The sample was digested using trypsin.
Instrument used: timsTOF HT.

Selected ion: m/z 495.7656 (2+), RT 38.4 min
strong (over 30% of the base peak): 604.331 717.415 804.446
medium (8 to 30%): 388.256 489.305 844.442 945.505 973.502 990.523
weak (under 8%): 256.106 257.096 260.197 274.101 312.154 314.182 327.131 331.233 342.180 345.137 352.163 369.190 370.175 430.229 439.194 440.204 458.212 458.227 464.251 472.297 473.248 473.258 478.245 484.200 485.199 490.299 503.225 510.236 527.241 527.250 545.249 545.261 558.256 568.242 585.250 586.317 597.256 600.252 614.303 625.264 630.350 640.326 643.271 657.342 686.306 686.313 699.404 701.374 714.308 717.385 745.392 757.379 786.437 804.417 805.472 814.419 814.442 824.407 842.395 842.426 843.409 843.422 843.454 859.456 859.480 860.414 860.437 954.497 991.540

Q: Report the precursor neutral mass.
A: It comes to 989.517 Da, via (m/z − 1.00728) × 2.

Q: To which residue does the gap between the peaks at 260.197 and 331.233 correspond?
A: Taking the difference yields 71.036, in agreement with alanine (A), residue mass 71.037.

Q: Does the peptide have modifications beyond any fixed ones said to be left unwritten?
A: No, none.

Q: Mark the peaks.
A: 804.446 [y8]; 717.415 [y7]; 604.331 [y6]; 489.305 [y5]; 990.523 [p]; 388.256 [y4]; 786.437 [y8-H2O]; 586.317 [y6-H2O]; 331.233 [y3]; 260.197 [y2]; 699.404 [y7-H2O]; 369.190 [b3-H2O]; 256.106 [b2-H2O]

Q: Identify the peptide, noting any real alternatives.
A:
1) WSIDTGALK, confident

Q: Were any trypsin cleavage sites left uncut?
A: Zero.